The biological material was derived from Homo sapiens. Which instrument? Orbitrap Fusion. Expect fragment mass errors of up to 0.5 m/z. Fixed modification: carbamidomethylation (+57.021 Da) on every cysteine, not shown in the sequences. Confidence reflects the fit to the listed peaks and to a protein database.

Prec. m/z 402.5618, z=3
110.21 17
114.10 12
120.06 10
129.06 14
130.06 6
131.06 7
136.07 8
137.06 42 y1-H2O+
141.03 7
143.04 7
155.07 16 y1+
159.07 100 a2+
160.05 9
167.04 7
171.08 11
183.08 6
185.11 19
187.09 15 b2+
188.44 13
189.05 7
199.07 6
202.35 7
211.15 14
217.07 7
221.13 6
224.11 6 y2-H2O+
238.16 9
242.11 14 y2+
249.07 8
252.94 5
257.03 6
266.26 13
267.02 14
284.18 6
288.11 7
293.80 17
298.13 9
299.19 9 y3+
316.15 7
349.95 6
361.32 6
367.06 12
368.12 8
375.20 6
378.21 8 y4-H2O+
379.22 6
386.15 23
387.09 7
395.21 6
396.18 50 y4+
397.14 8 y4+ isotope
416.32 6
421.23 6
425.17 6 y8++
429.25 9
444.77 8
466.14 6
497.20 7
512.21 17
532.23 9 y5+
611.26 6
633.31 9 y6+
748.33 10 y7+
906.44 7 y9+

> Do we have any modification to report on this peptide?
Yes. The peptide carries the following: a heavy SILAC label on K8 and a heavy SILAC label on K12.

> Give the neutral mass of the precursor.
Mass (neutral) 1204.664 Da, computed as (m/z − 1.00728) × 3.

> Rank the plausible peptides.
1. SVLGTDTK[+8.0142]PGSK[+8.0142]: firm

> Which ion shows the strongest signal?
m/z: 159.07 | Ion: a2+ | Description: the first 2 residues (SV), charge 1+, minus CO

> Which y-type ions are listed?
y1, y2, y3, y4, y5, y6, y7, y8 and y9.